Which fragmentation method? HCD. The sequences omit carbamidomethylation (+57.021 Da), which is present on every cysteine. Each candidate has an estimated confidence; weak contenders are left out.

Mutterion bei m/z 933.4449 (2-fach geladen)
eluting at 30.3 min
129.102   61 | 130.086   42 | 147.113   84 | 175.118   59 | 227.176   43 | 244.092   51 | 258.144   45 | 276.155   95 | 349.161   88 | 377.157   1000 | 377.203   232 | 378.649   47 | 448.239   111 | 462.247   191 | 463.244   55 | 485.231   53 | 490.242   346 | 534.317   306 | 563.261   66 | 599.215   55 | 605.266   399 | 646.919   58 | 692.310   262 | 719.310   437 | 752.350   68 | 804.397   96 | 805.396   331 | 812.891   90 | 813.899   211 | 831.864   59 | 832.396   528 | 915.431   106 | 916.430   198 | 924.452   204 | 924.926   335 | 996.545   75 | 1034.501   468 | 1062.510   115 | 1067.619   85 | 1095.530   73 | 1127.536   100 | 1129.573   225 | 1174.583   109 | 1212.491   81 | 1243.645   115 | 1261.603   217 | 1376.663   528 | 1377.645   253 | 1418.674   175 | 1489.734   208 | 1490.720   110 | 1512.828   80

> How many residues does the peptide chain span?
Residues: 16.

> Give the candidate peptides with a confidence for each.
(-17.03)-QQHIDNITQIEDATEK (confidence 0.99)

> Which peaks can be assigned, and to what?
129.102  y1-H2O
130.086  y1-NH3
147.113  y1
258.144  y2-H2O
276.155  y2
349.161  a3
377.157  b3
377.203  y3
448.239  y4
462.247  a4
490.242  b4
563.261  y5
605.266  b5
692.310  y6
719.310  b6
804.397  a7
805.396  y7
813.899  y14^2+
832.396  b7
915.431  b8-H2O
924.452  prec-H2O^2+
924.926  prec-NH3^2+
1034.501  y9
1129.573  y10-H2O
1174.583  b10
1376.663  y12
1489.734  y13

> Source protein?
Tripartite motif-containing protein 14 (TRIM14, Q14142), residues 84 to 99.

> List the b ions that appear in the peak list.
b3, b4, b5, b6, b7 and b10.

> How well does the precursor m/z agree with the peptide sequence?
The error is -2.7 ppm, given a calculated m/z of 933.4474.

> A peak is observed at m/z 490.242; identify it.
The m/z 490.242 peak is b4, meaning the first 4 residues (QQHI), charge 1+.